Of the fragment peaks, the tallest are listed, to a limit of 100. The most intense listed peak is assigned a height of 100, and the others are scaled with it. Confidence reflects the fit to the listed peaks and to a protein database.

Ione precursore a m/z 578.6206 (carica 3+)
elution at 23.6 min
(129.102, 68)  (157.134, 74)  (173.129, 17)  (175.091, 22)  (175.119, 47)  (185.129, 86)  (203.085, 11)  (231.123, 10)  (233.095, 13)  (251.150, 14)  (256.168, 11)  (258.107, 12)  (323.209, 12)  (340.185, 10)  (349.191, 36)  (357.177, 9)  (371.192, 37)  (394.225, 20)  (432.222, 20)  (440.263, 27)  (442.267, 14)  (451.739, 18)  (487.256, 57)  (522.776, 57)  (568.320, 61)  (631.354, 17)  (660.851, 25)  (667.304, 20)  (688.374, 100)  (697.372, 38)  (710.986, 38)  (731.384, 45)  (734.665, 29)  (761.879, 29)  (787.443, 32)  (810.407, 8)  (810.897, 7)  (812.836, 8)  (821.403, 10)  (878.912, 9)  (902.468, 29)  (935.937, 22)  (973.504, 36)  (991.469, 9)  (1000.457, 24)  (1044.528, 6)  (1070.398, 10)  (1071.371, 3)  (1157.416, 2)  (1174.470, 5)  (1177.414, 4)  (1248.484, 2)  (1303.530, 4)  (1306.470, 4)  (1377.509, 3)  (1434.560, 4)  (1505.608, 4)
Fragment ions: none
Ranking: no confident match
Precursor neutral mass: 1732.840 Da

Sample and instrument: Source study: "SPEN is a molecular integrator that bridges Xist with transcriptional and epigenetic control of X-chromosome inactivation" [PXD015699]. Origin (species): Mus musculus. Conditions of this sample: material: nuclear extract; extract: GFP-trap immunoprecipitate. Protein digestion was performed with trypsin. MS2 spectra: HCD, acquired on Q Exactive HF-X.